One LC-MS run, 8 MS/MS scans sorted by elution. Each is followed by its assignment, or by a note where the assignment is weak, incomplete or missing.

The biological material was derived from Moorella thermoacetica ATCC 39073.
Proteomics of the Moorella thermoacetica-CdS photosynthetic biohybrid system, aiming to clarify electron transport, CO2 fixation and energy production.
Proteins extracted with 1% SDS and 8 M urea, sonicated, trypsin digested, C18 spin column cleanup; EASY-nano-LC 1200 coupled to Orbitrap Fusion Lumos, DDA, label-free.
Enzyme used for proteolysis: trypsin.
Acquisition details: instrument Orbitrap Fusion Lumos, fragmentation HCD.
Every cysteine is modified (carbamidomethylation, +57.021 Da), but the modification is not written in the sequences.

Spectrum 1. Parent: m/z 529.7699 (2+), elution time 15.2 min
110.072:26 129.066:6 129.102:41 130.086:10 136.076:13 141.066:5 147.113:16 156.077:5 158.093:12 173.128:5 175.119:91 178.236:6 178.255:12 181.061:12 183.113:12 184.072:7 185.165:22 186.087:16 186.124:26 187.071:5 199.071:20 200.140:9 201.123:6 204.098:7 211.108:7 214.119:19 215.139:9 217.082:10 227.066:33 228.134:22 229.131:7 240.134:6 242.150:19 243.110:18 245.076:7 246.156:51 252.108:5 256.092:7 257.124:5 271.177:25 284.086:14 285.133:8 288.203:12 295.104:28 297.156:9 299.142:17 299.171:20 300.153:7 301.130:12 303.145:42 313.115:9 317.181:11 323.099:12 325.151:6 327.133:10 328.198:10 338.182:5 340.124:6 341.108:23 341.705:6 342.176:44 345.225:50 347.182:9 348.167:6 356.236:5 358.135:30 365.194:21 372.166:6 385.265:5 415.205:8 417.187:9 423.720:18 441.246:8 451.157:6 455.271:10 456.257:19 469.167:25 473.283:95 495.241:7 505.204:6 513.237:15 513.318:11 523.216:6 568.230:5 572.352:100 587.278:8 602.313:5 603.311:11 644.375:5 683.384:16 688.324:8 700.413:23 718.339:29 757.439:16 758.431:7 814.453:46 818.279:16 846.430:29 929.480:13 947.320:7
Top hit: EN[+0.9840]GGQVQVAR
Confidence: 0.90
Fragment ions: 158.093 y1-NH3, 175.119 y1, 217.082 a2, 227.066 b2-H2O, 229.131 y2-NH3, 243.110 internal GGQ, 245.076 b2, 246.156 y2, 284.086 b3-H2O, 299.171 internal QVA, 328.198 y3-NH3, 341.108 b4-H2O, 342.176 internal GGQV, 345.225 y3, 358.135 internal N[+0.9840]GGQ, 455.271 y4-H2O, 456.257 y4-NH3, 469.167 b5-H2O, 473.283 y4, 572.352 y5, 683.384 y6-NH3, 700.413 y6, 757.439 y7, 814.453 y8, 929.480 y9

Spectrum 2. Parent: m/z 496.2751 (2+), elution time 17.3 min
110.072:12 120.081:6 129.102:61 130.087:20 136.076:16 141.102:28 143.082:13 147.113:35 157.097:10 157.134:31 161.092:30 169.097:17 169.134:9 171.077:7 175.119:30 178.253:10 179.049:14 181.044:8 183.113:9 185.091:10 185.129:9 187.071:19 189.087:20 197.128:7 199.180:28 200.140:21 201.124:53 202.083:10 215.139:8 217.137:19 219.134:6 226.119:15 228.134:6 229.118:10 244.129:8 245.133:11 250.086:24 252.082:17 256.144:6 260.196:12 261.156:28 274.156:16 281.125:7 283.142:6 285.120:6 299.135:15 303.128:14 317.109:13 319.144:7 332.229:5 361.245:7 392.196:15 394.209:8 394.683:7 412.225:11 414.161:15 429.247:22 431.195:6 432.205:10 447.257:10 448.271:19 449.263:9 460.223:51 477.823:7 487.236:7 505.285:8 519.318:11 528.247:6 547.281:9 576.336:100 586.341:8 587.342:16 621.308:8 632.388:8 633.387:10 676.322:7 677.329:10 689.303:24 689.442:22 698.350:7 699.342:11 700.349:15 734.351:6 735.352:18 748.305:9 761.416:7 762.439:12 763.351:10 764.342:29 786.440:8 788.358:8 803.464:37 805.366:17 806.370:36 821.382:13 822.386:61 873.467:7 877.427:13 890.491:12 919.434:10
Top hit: TSNIGASTIK
Confidence: 0.99
Fragment ions: 129.102 y1-H2O, 130.087 y1-NH3, 147.113 y1, 161.092 a2, 171.077 b2-H2O, 189.087 b2, 260.196 y2, 285.120 b3-H2O, 303.128 b3, 361.245 y3, 448.271 y4, 519.318 y5, 576.336 y6, 786.440 y8-NH3, 803.464 y8, 873.467 y9-NH3, 890.491 y9

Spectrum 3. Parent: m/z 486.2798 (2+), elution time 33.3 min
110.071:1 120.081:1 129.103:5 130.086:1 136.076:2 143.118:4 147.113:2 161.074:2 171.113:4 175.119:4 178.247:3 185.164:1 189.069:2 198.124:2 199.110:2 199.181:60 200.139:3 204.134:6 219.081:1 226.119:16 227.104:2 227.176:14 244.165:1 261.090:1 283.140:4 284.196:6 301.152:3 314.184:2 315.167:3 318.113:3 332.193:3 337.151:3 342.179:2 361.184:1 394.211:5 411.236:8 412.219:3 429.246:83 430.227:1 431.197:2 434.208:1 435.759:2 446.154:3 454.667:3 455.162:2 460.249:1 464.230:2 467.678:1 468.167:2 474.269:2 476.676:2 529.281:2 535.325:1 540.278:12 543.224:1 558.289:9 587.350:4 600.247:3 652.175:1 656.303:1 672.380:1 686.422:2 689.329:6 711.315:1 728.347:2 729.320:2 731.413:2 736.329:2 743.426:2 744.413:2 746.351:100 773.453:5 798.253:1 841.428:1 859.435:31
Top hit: GIIIGEGGQK
Confidence: 0.30
Also possible: TPSVIIGER - 0.30
Another sequence also explains some of the peaks.
Fragment ions (first sequence): 129.103 y1-H2O, 130.086 y1-NH3, 143.118 a2, 147.113 y1, 171.113 b2, 284.196 b3, 314.184 y3-H2O, 315.167 y3-NH3, 332.193 y3

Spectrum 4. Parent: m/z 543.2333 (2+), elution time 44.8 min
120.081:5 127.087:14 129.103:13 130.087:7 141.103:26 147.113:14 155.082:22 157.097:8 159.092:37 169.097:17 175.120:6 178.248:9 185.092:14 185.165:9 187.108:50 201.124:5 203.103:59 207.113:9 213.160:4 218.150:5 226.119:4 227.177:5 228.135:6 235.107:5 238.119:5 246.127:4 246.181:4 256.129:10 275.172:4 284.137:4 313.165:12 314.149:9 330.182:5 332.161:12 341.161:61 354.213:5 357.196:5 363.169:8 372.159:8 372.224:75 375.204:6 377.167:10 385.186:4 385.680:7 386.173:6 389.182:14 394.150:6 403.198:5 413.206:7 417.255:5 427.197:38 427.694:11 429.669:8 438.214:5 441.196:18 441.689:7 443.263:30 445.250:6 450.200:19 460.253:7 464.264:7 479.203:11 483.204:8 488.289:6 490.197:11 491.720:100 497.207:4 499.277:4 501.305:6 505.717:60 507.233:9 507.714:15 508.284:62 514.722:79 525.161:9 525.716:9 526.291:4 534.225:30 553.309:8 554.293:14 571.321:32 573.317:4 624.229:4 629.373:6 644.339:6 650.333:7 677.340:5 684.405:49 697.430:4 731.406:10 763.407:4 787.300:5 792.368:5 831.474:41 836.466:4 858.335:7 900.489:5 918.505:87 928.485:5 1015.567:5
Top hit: AGVAYVPGQEG plus a calcium ion in place of two protons (+37.947 Da), site not determined
Confidence: 0.40
Fragment ions: 228.135 b3, 525.161 y5, 534.225 parent-H2O++, 624.229 y6, 787.300 y7, 858.335 y8

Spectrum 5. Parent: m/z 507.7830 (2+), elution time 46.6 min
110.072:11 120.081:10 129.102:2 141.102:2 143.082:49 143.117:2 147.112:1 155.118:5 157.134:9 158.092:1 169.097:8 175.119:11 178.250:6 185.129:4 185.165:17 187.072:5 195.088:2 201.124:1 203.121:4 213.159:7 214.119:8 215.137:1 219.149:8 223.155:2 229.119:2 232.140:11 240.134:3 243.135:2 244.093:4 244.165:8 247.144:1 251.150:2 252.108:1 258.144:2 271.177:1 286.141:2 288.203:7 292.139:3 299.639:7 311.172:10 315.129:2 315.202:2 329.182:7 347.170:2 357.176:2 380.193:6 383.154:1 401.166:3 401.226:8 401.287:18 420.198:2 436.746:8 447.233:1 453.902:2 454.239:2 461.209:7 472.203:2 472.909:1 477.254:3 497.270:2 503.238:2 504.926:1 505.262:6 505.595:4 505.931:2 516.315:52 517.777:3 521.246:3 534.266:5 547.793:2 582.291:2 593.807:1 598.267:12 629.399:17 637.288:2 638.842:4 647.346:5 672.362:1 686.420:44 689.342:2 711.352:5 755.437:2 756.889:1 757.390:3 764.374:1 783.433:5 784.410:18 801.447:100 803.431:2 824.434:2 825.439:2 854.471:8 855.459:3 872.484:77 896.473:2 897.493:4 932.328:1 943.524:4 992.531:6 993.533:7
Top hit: AAAN[+0.9840]GIDIIR
Confidence: 0.99
Fragment ions: 143.082 b2, 158.092 y1-NH3, 175.119 y1, 187.072 internal AN[+0.9840], 201.124 internal ID-CO, 214.119 b3, 229.119 internal ID, 244.093 internal AN[+0.9840]G, 271.177 y2-NH3, 286.141 internal N[+0.9840]GI, 288.203 y2, 315.129 internal AAN[+0.9840]G, 315.202 y5++, 357.176 internal AN[+0.9840]GI, 401.166 internal N[+0.9840]GID, 401.226 y7++, 401.287 y3, 436.746 y8++, 516.315 y4, 629.399 y5, 686.420 y6, 783.433 y7-H2O, 801.447 y7, 854.471 y8-H2O, 855.459 y8-NH3, 872.484 y8, 943.524 y9

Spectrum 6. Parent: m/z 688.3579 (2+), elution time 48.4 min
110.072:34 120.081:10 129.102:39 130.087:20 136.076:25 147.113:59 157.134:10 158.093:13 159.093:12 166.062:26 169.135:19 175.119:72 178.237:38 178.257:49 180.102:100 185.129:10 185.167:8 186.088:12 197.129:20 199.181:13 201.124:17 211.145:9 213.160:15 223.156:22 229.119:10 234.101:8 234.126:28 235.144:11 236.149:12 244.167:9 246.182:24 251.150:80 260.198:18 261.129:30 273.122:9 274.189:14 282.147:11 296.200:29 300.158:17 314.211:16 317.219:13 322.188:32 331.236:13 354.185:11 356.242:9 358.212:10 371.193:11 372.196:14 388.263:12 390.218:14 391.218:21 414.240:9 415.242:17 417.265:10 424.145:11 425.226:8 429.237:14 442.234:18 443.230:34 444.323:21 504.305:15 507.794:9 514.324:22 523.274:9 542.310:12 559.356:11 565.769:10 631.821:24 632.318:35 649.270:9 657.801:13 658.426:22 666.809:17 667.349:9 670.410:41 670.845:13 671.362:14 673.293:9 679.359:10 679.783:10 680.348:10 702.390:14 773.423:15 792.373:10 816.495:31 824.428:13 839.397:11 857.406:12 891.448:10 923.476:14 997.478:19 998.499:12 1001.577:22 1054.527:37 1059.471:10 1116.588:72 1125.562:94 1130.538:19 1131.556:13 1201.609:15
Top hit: LHAMVDEVAAAVK with a sodium ion in place of a proton (+21.982 Da) (unlocalised)
Confidence: 0.90
Fragment ions: 110.072 imm. H, 129.102 y1-H2O, 130.087 y1-NH3, 147.113 y1, 223.156 a2, 246.182 y2, 251.150 b2, 282.147 internal EVA-H2O, 300.158 internal EVA, 317.219 y3, 322.188 b3, 371.193 internal EVAA, 565.769 b11++, 631.821 y12++, 632.318 y12++ iso1, 679.359 parent-H2O++, 923.476 y9, 1054.527 y10, 1125.562 y11, 1130.538 b11

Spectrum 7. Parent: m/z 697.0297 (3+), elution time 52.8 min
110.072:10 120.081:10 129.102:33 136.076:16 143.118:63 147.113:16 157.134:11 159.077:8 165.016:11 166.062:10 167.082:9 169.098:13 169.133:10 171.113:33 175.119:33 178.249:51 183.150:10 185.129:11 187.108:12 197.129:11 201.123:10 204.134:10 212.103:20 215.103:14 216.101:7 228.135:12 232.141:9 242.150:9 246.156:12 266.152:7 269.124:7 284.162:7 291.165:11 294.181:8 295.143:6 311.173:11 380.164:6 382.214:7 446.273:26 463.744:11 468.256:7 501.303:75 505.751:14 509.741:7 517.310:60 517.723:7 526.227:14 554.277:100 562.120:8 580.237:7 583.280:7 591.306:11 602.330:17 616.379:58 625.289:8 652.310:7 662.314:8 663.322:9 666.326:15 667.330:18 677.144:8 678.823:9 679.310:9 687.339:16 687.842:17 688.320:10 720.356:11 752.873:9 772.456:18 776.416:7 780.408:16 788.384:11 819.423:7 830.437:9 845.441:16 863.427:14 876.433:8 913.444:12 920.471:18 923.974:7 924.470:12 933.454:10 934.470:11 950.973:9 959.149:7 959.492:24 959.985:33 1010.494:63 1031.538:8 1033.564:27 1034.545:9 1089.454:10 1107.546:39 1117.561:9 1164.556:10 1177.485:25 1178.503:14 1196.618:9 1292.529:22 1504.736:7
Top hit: AVASALAGNHYLTVEAGTGTGK as its M+1 isotope
Confidence: 0.99
Fragment ions: 110.072 imm. H, 129.102 y1-H2O, 136.076 imm. Y, 143.118 a2, 147.113 y1, 171.113 b2, 187.108 y2-NH3, 204.134 y2, 216.101 internal GTG, 242.150 b3, 311.173 b4-H2O, 382.214 b5-H2O, 591.306 y7, 667.330 y13++, 720.356 y8, 752.873 y15++, 788.384 y16++, 819.423 y9, 920.471 y10, 923.974 y19++, 924.470 y19++ iso1, 934.470 b20-NH3++, 950.973 y20-NH3++, 959.492 y20++, 1033.564 y11, 1196.618 y12, 1504.736 y15

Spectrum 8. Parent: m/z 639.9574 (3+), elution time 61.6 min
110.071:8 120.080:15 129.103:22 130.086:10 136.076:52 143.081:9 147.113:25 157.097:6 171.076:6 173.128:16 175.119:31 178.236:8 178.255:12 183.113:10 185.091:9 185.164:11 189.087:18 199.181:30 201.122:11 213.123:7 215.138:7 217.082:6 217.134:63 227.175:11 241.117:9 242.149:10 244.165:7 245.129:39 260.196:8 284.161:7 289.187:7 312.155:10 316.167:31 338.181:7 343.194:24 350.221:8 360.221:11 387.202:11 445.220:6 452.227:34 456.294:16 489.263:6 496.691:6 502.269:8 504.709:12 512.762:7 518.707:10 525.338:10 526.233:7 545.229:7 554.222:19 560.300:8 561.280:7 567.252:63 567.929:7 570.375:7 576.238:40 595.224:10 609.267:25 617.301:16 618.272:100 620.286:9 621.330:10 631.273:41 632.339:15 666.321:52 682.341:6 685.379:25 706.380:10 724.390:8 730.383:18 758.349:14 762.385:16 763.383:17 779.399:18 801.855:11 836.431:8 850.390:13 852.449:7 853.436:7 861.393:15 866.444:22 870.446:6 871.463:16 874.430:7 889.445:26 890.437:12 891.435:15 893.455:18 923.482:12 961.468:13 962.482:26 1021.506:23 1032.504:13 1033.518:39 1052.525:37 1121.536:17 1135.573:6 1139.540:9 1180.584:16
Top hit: SEPSFEFYEDPEAGRR as its M+2 isotope
Confidence: 0.80
Fragment ions: 120.080 imm. F, 136.076 imm. Y, 175.119 y1, 189.087 a2, 217.082 b2, 343.194 y6++, 620.286 y10++, 685.379 y6, 758.349 y12++, 801.855 y13++, 850.390 y14++